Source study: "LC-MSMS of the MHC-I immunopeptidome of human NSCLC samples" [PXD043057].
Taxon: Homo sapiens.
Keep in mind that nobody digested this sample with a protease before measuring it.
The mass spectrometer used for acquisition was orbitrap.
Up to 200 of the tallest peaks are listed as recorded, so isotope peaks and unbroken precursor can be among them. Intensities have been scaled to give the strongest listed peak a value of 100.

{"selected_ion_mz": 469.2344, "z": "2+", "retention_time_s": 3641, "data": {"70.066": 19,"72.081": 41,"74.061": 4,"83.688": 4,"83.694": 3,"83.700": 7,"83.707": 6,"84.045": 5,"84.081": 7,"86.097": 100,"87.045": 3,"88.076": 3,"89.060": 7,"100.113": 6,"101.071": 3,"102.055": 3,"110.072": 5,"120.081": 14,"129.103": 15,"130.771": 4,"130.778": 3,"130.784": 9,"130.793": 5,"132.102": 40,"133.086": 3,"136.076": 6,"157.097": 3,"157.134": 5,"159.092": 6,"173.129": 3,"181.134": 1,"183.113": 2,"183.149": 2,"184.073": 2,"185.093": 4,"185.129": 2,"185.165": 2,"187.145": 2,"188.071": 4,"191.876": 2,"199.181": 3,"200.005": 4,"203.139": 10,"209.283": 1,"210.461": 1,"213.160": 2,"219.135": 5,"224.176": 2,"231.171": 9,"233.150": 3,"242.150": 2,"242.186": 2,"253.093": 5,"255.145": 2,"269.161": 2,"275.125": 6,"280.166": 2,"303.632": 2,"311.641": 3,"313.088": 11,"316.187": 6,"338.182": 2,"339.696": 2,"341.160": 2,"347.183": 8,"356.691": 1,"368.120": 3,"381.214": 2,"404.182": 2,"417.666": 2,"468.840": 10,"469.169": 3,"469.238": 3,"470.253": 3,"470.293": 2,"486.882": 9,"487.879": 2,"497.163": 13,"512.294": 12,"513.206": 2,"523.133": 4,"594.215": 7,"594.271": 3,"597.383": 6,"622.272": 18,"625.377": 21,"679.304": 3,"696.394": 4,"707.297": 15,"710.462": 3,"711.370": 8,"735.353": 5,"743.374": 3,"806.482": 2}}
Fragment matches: y1+ +L at 132.102 | y2+ +V at 231.171 | b2+ +DH at 253.093 | b3+ +D at 368.120 | b4+ +E at 497.163 | b5+ +P at 594.215 | b6+ +I at 707.297 | y2-H2O+ at 213.160 | a4+ at 469.169 | a6+ at 679.304 | p++ at 469.238 | immonium P at 70.066 | immonium V at 72.081 | immonium E-H2O at 84.045 | immonium L/I at 86.097 | immonium E at 102.055 | immonium H at 110.072
Shortlist: {"DHDEPIVL": 0.99}
PTMs: none; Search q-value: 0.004; From protein: Cell migration-inducing and hyaluronan-binding protein (CEMIP, Q8WUJ3); Precursor neutral mass: 936.454 Da; Residues whose order the peaks leave open: D1-H2